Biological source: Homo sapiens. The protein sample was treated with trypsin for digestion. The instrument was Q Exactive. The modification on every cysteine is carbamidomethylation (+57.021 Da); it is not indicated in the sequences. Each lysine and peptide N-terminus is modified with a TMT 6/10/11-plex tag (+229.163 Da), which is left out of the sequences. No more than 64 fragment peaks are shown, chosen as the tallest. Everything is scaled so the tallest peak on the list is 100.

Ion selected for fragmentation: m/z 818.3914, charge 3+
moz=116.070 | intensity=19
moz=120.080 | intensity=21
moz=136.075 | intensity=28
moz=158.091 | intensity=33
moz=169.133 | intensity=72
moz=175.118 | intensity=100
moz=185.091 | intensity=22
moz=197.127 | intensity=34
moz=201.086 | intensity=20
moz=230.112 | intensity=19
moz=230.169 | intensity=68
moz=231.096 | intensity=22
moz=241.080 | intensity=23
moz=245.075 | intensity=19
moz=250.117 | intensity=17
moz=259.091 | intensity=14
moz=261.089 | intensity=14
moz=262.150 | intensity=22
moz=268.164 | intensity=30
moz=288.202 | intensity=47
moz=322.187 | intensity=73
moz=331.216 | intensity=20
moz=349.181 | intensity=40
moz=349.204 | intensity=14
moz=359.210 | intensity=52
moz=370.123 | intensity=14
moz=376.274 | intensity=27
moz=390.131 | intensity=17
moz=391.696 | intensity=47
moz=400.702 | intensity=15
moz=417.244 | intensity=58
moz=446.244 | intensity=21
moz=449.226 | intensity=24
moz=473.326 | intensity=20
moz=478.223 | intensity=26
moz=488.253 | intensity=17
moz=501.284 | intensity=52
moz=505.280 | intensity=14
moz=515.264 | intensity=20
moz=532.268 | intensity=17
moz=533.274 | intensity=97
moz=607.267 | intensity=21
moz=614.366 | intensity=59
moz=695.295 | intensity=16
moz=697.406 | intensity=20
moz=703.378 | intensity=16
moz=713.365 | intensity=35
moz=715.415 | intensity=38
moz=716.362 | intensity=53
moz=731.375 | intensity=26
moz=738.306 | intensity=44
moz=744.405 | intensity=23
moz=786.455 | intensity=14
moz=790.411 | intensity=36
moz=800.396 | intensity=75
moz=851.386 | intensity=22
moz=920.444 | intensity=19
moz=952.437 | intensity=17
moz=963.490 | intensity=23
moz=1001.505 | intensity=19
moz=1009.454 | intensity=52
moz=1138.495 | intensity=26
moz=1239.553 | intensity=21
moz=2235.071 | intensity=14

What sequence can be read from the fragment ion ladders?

The neutral mass of the precursor (m/z 818.3914, 3+) is 2452.152 Da.

For the y series, read from the C-terminus and start from water plus a proton (19.018):
y1 175.118: +156.100 = R
y2 262.150: +87.032 = S
y3 349.181: +87.031 = S
y4 478.223: +129.042 = E
y5 607.267: +129.044 = E
y6 738.306: +131.039 = M
y7 851.386: +113.080 = L/I
y8 952.437: +101.051 = T
y9 1009.454: +57.017 = G
y10 1138.495: +129.041 = E
y11 1239.553: +101.058 = T
Step from the final y ion to the whole peptide (MH+): 1213.61 = an unresolved gap

Stepping through the b ions from the N-terminus, beginning from a proton (1.007):
b1 359.210: +358.203 = E with the terminal +229.16
b2 446.244: +87.034 = S
b3 533.274: +87.030 = S
b5 731.375: +198.101 = possibly P + T (order not shown)

The complement of y 1239.553 lies 483.24 from b 731.375: an unresolved gap

What the steps support is ESS[gap 198.101][gap 483.24]TEGTLMEESSR; they leave the rest open. Read L as L or I.

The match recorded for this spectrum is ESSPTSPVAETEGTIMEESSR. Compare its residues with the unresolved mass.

PT accounts for the 198.101 gap (calc. 198.100).
SPVAE accounts for the 483.24 gap (calc. 483.233).
The whole peptide comes to 2452.148 Da, against 2452.152 measured.

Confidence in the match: high
Peak labels:
175.118,y1
262.150,y2
349.181,y3
478.223,y4
607.267,y5
738.306,y6
851.386,y7
952.437,y8
1009.454,y9
1138.495,y10
1239.553,y11
359.210,b1
446.244,b2
533.274,b3
731.375,b5
158.091,y1-NH3
515.264,b3-H2O
713.365,b5-H2O
800.396,b6-H2O
331.216,a1
505.280,a3
703.378,a5
268.164,PVA internal
390.131,MEE internal
230.169,tag ion